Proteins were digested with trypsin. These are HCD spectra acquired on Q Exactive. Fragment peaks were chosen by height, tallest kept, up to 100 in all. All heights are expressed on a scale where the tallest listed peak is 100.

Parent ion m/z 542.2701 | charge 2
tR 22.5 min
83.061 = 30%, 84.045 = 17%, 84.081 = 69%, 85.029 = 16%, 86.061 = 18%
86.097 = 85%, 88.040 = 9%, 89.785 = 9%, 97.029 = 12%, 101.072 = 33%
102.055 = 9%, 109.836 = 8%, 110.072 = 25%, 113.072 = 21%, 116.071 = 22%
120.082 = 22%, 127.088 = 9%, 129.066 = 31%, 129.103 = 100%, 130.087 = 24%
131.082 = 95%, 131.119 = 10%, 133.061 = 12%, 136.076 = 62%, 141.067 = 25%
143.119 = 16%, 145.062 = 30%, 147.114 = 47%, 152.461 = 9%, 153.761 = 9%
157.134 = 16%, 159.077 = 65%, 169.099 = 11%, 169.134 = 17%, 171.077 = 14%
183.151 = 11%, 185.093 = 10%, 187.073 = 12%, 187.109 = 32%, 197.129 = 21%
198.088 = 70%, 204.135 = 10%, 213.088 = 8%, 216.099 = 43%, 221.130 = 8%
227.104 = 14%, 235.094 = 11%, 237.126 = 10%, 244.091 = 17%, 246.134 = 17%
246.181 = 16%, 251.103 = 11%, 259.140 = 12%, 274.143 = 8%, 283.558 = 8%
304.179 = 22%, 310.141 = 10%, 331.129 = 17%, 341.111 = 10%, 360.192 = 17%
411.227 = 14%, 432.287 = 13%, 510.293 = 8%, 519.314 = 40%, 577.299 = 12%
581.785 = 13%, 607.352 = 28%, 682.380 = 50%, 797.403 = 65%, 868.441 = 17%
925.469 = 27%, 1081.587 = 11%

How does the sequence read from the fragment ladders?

At charge 2+, a precursor m/z of 542.2701 gives a neutral mass of 1082.526 Da.

For the y series, read from the C-terminus and start from water plus a proton (19.018):
y1 147.114: +128.096 = K
y2 246.181: +99.067 = V
y4 432.287: +186.106 = a gap that could be S + V
y5 519.314: +87.027 = S
y6 682.380: +163.066 = Y
y7 797.403: +115.023 = D
y8 868.441: +71.038 = A
y9 925.469: +57.028 = G
From the last y ion up to MH+: 158.06 = a gap that could be A + S, or G + T

b series (read from the N-terminus; start 1.007, a proton):
b2 159.077: +158.070 = a gap that could be A + S, or G + T
b3 216.099: +57.022 = G

These singly charged ions give only part of the sequence: <gap 158.070>GADYS<gap 186.106>VK.

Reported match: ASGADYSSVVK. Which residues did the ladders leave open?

- AS: calculated 158.069, observed 158.070
- SV: calculated 186.100, observed 186.106
The peptide's calculated mass is 1082.524 Da.

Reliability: 99%
Matched peaks:
- immonium K-NH3, 84.081
- immonium D, 88.040
- y1-H2O, 129.103
- y1-NH3, 130.087
- a2, 131.082
- immonium Y, 136.076
- b2-H2O, 141.067
- y1, 147.114
- b2, 159.077
- b3-H2O, 198.088
- b3, 216.099
- internal-GAD, 244.091
- y2, 246.181
- internal-SSV, 274.143
- internal-SGAD, 331.129
- y4, 432.287
- y5, 519.314
- y6, 682.380
- y7, 797.403
- y8, 868.441
- y9, 925.469